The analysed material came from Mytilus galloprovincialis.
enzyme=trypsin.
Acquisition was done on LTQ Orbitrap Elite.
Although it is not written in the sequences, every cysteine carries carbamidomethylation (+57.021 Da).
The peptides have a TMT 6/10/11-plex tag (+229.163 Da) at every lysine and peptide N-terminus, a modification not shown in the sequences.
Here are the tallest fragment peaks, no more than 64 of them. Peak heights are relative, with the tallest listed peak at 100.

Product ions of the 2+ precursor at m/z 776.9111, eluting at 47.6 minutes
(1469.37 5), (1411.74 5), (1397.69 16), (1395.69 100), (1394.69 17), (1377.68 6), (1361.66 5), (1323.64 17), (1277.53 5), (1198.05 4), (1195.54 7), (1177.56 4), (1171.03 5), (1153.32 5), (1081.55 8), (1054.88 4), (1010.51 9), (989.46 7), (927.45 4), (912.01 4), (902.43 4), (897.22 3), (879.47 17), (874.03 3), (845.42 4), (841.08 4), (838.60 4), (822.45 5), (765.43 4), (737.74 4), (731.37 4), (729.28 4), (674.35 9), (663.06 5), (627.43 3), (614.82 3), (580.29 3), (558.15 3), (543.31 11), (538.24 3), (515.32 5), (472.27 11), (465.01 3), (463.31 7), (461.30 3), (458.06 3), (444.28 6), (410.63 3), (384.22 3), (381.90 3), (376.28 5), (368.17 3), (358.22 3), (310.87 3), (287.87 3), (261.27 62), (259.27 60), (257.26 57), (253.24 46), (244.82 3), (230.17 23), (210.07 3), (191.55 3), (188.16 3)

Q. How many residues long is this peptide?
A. Length: 14 residues.

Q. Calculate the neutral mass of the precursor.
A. Evaluating 2 × (m/z − 1.00728) gives 1551.808 Da.

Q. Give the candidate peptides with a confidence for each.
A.
  GGGAAMGGGGSTSK, near certain, 99%

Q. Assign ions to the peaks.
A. 230.17 is whole tag, 376.28 is y1, 444.28 is a4, 463.31 is y2, 472.27 is b4, 515.32 is a5, 543.31 is b5, 674.35 is b6, 731.37 is b7, 765.43 is y6, 822.45 is y7, 845.42 is b9, 879.47 is y8, 902.43 is b10, 989.46 is b11, 1010.51 is y9, 1081.55 is y10, 1177.56 is b13

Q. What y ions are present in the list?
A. y1, y2, y6, y7, y8, y9 and y10.

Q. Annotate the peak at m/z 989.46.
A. The identity of the m/z 989.46 peak is b11: the first 11 residues (GGGAAMGGGGS), charge 1+.

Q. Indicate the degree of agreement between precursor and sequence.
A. -0.3 ppm, based on a calculated m/z of 776.9113.